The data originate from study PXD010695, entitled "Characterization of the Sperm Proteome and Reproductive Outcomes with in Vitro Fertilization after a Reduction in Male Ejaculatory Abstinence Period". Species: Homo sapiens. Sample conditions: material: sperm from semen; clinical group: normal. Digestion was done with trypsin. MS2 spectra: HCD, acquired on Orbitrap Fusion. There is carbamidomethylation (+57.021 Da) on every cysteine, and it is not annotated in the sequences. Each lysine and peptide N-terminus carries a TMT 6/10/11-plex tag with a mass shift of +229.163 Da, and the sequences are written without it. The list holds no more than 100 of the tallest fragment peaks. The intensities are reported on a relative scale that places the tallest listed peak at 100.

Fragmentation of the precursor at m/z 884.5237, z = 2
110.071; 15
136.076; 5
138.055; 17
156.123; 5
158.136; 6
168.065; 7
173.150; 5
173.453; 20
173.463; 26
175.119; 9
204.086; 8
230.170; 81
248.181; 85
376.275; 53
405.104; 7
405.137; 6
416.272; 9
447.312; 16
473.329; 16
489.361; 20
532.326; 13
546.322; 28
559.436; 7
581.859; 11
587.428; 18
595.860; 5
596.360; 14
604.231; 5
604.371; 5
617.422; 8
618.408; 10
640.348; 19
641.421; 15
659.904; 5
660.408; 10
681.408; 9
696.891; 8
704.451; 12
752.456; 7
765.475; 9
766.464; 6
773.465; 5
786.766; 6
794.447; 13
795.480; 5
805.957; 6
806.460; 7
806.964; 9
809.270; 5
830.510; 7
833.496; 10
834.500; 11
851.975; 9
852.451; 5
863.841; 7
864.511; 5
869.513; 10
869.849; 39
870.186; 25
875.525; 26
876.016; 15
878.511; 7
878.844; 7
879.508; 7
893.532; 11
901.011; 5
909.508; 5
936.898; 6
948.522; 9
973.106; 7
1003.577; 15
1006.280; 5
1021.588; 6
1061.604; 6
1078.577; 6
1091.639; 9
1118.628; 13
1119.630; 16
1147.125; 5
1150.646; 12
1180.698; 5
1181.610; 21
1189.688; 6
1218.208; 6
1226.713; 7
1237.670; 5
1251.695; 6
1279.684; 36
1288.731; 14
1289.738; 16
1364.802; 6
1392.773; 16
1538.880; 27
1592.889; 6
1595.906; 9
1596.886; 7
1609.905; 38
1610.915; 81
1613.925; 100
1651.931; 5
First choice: KCQQFELK (confident, 99%)
Modifications: only the fixed ones
Elemental formula: C71[13C]12H137N16[15N]3O20S
Monoisotopic mass: 1767.0322 Da
Mass error: +0.4 ppm
Share of listed intensity explained: 27%
Backbone bonds with an ion: 7 of 7
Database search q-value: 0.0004
Protein: Dynein axonemal heavy chain 17 (DNAH17, Q9UFH2)
Position in protein: 1203-1210
Protein's organism: Homo sapiens
Order not shown by the fragments: none
Interpreted peaks: 230.170 [cleaved tag], 376.275 [y1], 489.361 [y2], 559.436 [a1], 587.428 [b1], 618.408 [y3], 640.348 [b6^2+], 696.891 [b7^2+], 765.475 [y4], 875.525 [b3], 876.016 [parent-17^2+], 893.532 [y5], 1003.577 [b4], 1021.588 [y6], 1150.646 [b5], 1181.610 [y7], 1251.695 [a6], 1279.684 [b6], 1392.773 [b7]